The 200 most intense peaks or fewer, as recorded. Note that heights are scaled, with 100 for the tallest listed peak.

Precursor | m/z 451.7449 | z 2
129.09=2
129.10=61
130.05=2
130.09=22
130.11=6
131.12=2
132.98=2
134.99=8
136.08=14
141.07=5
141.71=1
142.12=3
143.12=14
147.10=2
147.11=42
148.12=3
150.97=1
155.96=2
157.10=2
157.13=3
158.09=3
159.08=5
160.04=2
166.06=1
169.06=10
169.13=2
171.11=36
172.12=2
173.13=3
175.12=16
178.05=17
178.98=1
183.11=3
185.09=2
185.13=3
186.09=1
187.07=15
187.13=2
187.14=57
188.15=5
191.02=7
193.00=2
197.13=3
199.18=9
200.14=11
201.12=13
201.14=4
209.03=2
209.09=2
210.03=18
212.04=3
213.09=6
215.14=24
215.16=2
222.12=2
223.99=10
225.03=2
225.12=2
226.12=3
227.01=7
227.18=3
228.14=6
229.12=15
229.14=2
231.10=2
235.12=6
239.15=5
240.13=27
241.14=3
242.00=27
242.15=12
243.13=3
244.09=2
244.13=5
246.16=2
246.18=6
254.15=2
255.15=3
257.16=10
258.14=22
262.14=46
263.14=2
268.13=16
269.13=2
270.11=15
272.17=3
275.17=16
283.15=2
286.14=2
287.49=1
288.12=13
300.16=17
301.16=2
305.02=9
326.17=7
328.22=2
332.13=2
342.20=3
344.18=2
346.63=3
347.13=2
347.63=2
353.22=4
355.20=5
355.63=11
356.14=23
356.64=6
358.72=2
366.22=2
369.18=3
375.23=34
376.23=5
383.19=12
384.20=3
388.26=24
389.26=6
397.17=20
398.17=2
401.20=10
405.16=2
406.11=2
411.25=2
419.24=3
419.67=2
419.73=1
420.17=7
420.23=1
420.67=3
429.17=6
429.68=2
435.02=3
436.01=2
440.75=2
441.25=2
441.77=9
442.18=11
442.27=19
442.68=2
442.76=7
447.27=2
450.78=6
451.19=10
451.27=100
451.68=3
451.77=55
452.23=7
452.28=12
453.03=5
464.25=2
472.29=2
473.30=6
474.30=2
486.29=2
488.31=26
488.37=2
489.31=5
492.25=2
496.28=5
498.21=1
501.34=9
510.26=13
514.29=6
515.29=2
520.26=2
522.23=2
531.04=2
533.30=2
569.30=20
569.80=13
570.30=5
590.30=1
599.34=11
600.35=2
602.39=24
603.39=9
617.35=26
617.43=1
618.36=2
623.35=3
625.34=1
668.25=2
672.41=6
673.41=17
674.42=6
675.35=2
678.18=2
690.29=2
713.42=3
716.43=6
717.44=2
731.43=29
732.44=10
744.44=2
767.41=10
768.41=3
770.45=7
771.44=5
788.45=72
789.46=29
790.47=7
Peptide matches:
#1 EGVELIDK, probability 99%
Molecular formula: C39H67N9O15 | Precursor error: -0.5 ppm | Intensity explained: 24% | Cleavages seen: 6 of 7 | Measured neutral mass: 901.475 Da | Stretches of unproven order: E1-G2
Fragment matches: y1-H2O = 129.10, y1-NH3 = 130.09, y1-H2O isotope = 130.11, y1 = 147.11, y1 isotope = 148.12, a2 = 159.08, b2-H2O = 169.06, b2 = 187.07, y2-H2O = 244.13, a3 = 258.14, y2 = 262.14, y2 isotope = 263.14, b3-H2O = 268.13, b3-H2O isotope = 269.13, b3 = 286.14, internal VEL = 342.20, y6++ = 358.72, y3 = 375.23, y3 isotope = 376.23, b4-H2O = 397.17, b4-H2O isotope = 398.17, y4 = 488.31, y4 isotope = 489.31, b5-H2O = 510.26, y5-H2O = 599.34, y5 = 617.35, y5 isotope = 618.36, b6-H2O = 623.35, y6 = 716.43, y6 isotope = 717.44
Further peaks fit a co-eluting peptide: LGETILQK [z=2] - b2 = 171.11, y2 = 275.17, b3 = 300.16, y3 = 388.26, b4 = 401.20, y4 = 501.34, b5 = 514.29, y5 = 602.39, y6 = 731.43, y7 = 788.45

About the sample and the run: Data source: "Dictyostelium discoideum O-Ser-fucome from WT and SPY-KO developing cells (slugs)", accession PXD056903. In terms of species, the sample is from Dictyostelium discoideum. Digestion of the proteins employed trypsin. Tandem mass spectra were obtained on Q Exactive Plus by means of HCD fragmentation.